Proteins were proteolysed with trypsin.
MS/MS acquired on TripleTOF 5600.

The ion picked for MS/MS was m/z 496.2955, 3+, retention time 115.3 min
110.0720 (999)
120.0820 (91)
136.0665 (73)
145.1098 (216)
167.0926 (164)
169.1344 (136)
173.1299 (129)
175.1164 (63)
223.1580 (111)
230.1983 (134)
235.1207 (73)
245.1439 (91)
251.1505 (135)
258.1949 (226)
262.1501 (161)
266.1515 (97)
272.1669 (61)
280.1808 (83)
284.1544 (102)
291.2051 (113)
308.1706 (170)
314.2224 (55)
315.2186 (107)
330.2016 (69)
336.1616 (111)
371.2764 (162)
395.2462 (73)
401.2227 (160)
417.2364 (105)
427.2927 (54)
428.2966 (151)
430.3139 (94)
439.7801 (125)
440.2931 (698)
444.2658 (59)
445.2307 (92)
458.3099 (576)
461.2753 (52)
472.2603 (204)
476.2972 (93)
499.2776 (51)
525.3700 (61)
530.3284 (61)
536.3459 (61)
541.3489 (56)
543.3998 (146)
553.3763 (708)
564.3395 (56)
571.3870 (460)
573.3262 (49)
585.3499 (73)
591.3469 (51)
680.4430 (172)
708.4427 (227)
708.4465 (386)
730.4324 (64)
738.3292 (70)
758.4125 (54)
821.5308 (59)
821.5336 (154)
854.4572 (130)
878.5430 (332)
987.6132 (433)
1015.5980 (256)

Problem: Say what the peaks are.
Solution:
mz,ion
258.1949,b1 +[iTRAQ4plex]-L
371.2764,b2 +L
458.3099,b3 +S
571.3870,b4 +L
708.4465,b5 +H
821.5336,b6 +L
878.5430,b7 +G
439.7801,b7 2+
1015.5980,b8 +H
440.2931,b3-H2O
553.3763,b4-H2O
230.1983,a1
430.3139,a3
987.6132,a8
251.1505,internal-LH
308.1706,internal-HLG
445.2307,internal-HLGH
110.0720,imm H
145.1098,cleaved tag

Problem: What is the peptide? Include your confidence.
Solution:
1. [iTRAQ4plex]-LLSLHLGHPVSLG 99%

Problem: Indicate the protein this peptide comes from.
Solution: Iron donor protein CyaY (cyaY, A0A2W1JZQ9), residues 92 to 104.

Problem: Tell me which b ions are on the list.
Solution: b1, b2, b3, b4, b5, b6, b7 and b8.

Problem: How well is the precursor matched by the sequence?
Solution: By calculation the m/z is 496.3003, which means an error of -9.6 ppm.